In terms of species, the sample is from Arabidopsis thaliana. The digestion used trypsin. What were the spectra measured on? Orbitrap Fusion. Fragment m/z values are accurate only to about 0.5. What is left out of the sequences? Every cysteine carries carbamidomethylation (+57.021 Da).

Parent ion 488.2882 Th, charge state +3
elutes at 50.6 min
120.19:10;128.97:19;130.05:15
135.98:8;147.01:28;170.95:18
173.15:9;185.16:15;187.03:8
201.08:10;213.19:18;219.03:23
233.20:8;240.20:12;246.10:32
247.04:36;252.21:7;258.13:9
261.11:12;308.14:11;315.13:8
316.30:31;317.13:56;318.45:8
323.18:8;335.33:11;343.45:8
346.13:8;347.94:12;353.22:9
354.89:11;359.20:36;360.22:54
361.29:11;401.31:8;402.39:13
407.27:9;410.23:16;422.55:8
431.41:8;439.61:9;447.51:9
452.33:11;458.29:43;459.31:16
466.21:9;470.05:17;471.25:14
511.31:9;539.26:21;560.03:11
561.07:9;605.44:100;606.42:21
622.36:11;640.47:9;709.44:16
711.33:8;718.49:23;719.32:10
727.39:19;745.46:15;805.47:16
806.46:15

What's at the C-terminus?
Lysine, K.

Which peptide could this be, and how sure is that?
{"EKLGETSLFVLVK": "99%"}

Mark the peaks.
147.01 [y1], 246.10 [y2], 359.20 [y3], 458.29 [y4], 605.44 [y5], 718.49 [y6], 360.22 [y6^2], 805.47 [y7], 258.13 [b2], 353.22 [b3-18], 410.23 [b4-18], 539.26 [b5-18], 120.19 [immonium F], 459.31 [y4 iso1], 606.42 [y5 iso1], 719.32 [y6 iso1]